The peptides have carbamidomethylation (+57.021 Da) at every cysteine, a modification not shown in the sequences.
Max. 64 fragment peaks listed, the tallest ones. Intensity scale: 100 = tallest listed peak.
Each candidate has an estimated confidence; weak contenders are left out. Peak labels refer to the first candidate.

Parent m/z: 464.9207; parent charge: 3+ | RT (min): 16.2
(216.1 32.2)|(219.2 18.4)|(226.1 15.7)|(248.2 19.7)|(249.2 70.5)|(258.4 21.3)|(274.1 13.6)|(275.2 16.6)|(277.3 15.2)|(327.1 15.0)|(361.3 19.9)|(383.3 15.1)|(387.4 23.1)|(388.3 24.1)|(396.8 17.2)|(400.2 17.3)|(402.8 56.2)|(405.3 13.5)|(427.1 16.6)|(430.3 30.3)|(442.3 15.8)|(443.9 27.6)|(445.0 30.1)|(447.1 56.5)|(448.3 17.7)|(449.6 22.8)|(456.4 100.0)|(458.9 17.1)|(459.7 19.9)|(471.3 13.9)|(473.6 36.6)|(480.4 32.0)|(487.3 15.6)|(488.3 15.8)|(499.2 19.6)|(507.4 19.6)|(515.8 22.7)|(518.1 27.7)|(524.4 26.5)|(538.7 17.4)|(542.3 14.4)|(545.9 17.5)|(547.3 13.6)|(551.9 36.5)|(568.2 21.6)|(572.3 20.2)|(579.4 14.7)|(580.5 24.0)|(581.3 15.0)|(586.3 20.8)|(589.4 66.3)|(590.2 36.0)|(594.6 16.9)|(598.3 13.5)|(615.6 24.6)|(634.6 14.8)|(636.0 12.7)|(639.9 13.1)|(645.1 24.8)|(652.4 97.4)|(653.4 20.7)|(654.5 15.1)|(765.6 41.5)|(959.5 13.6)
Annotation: {"275.2": "y2", "388.3": "y3", "487.3": "y4", "959.5": "y8", "480.4": "y8++", "515.8": "y9++", "589.4": "y10++", "216.1": "b2", "598.3": "y5-NH3", "445.0": "b8-H2O++"}
Proposed peptides:
1. SQFATDKQVLQK: very strong
Theoretical neutral mass: 1391.7409 Da | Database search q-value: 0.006 | Source protein: Glutamine synthetase (gln-3, Q9U307) | Residues: 10-21 | Protein's organism: Caenorhabditis elegans | Measured neutral mass: 1391.740 Da | Residues whose order the peaks leave open: S1-Q2, T5-Q8, Q11-K12

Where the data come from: Species of origin: Caenorhabditis elegans. The sample: strain: N2; genotype: wild type; material: whole worms; time: young adult; extract: amyloid enrichment (water-recovered, NaCl-precipitated insoluble fraction). The protein sample was treated with trypsin for digestion. Precursors were fragmented using HCD; instrument: Orbitrap Fusion Lumos. The fragment scans are low resolution (about ±0.5 m/z).